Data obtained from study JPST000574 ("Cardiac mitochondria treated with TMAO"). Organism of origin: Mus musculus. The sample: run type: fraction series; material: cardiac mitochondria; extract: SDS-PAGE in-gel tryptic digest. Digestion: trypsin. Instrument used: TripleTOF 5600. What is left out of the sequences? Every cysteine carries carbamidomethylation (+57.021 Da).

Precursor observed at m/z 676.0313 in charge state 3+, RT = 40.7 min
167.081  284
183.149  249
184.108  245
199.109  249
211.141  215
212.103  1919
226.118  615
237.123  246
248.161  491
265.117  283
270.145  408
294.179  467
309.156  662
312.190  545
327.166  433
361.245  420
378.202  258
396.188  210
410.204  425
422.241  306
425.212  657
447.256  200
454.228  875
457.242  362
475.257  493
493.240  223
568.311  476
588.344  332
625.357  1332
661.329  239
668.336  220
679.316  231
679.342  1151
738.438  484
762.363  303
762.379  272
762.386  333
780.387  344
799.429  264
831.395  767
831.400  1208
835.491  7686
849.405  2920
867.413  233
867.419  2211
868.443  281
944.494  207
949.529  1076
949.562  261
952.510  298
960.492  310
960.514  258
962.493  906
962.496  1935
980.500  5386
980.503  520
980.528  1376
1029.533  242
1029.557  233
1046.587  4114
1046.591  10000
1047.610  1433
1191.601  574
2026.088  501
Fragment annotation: 248.161: y2; 361.245: y3; 625.357: y5; 738.438: y6; 835.491: y7; 949.529: y8; 1046.587: y9; 199.109: b2; 270.145: b3; 454.228: b5; 679.342: b7; 780.387: b8; 867.419: b9; 980.503: b10; 1191.601: b12; 1029.557: y9-NH3; 661.329: b7-H2O; 762.379: b8-H2O; 849.405: b9-H2O; 962.493: b10-H2O; 952.510: a10; 2026.088: parent; 184.108: int PN-CO; 212.103: int PN; 226.118: int PQ; 237.123: int TY-CO; 265.117: int TY; 294.179: int PIT-H2O; 309.156: int PNP; 312.190: int PIT; 327.166: int PQT; 378.202: int ITY; 410.204: int PSPQ; 422.241: int LPNP; 475.257: int PITY
Matches:
- TPAPSPQTSLPNPITYLTK [0.99]
Chemical formula: C92H148N22O29
Mass error: -3.1 ppm
Bonds covered: 13 of 18
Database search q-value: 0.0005
Protein: NADH dehydrogenase [ubiquinone] 1 beta subcomplex subunit 10 (Ndufb10, Q9DCS9)
Species: Mus musculus
Measured neutral mass: 2025.072 Da